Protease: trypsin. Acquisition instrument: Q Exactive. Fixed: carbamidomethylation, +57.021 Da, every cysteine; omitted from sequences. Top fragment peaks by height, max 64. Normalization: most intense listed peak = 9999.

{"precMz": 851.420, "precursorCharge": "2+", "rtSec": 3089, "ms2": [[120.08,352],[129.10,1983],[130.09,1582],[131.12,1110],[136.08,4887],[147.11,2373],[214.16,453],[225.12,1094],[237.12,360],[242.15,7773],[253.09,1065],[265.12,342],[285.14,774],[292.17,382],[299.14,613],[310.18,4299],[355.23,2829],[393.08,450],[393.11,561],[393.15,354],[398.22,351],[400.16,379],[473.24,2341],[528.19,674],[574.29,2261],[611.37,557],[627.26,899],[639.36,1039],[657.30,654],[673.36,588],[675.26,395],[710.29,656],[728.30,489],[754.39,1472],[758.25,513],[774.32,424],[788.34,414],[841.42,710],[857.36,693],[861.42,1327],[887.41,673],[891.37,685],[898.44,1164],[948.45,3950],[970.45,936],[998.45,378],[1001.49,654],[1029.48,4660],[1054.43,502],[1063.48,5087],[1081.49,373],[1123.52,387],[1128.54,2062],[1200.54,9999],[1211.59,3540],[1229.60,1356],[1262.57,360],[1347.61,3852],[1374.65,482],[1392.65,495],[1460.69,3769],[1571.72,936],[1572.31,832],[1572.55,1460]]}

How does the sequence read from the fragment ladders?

The neutral mass of the precursor (m/z 851.420, 2+) is 1700.825 Da.

From the C-terminus, the y series, with water plus one proton (19.018) as its origin:
y1 147.11: +128.09 = K
y2 310.18: +163.07 = Y
y3 473.24: +163.06 = Y
y4 574.29: +101.05 = T
y5 673.36: +99.07 = V
y7 861.42: +188.06 = a gap that could be G + M, or S + T
y8 948.45: +87.03 = S
y9 1063.48: +115.03 = D
y10 1200.54: +137.06 = H
y11 1347.61: +147.07 = F
y12 1460.69: +113.08 = L/I
The last y ion falls 241.14 short of MH+, which corresponds to a gap that could be L/I + Q

b series, N-terminal residue first, counted from a proton (1.007):
b2 242.15: +241.14 = a gap that could be L/I + Q
b3 355.23: +113.08 = L/I
b5 639.36: +284.13 = a gap that could be F + H
b6 754.39: +115.03 = D
b7 841.42: +87.03 = S
b8 898.44: +57.02 = G
b9 1029.48: +131.04 = M
b10 1128.54: +99.06 = V
b11 1229.60: +101.06 = T
b12 1392.65: +163.05 = Y
MH+ - H2O - last b ion: 291.17 = a gap that could be K + Y

Putting the steps together: (241.14 Da)LFHDSGMVTYYK. This is not a full sequence. I and L are not distinguished.

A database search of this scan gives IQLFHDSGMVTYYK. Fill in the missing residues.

241.14 Da is IQ, whose residues add up to 241.143.
Its calculated mass is 1700.823 Da, and the precursor gives 1700.825.

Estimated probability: 99%
Peak identities:
y1: 147.11
y2: 310.18
y3: 473.24
y4: 574.29
y5: 673.36
y7: 861.42
y8: 948.45
y9: 1063.48
y10: 1200.54
y11: 1347.61
y12: 1460.69
b2: 242.15
b3: 355.23
b5: 639.36
b6: 754.39
b7: 841.42
b8: 898.44
b9: 1029.48
b10: 1128.54
b11: 1229.60
b12: 1392.65
y1-H2O: 129.10
y1-NH3: 130.09
y2-H2O: 292.17
y13-NH3: 1571.72
b2-NH3: 225.12
b11-H2O: 1211.59
b12-H2O: 1374.65
a2: 214.16
a5: 611.37
a9: 1001.49
int. TY-CO: 237.12
int. HD: 253.09
int. TY: 265.12
int. FH: 285.14
int. LFH: 398.22
int. FHD: 400.16
F immonium: 120.08
Y immonium: 136.08